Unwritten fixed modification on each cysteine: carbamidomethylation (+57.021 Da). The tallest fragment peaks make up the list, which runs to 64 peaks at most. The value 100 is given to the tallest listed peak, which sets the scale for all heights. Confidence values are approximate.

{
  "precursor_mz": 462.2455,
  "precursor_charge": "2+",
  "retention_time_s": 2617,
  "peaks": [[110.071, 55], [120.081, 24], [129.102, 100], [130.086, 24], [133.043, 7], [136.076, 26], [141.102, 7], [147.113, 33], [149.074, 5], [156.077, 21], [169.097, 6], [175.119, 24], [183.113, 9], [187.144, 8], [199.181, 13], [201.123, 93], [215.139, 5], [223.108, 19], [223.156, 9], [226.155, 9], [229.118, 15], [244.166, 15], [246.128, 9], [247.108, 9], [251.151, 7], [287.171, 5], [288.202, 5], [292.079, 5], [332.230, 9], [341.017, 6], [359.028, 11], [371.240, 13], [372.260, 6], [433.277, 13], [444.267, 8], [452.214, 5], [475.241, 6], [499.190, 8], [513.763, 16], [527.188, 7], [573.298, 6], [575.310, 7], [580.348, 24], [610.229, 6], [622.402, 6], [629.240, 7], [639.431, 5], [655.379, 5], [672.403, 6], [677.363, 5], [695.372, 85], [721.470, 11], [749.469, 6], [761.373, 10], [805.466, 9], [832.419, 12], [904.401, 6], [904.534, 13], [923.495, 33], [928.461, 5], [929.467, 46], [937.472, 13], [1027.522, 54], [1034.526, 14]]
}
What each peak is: 147.113: y1, 332.230: y3, 433.277: y4, 580.348: y5, 695.372: y6, 229.118: b2, 129.102: y1-H2O, 130.086: y1-NH3, 677.363: y6-H2O, 201.123: a2, 287.171: internal TGK, 120.081: immonium F
Best hit: DLDFTGKK
Confidence: 0.99
PTMs: none
Chemical formula: C41H66N10O14
Calculated mass: 922.4760 Da
Backbone bonds with an ion: 5 of 7
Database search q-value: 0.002
Stretches of unproven order: D1-L2, G6-K7

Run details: Enzymatic digestion was performed using trypsin. Spectrometer: Orbitrap Exploris 480.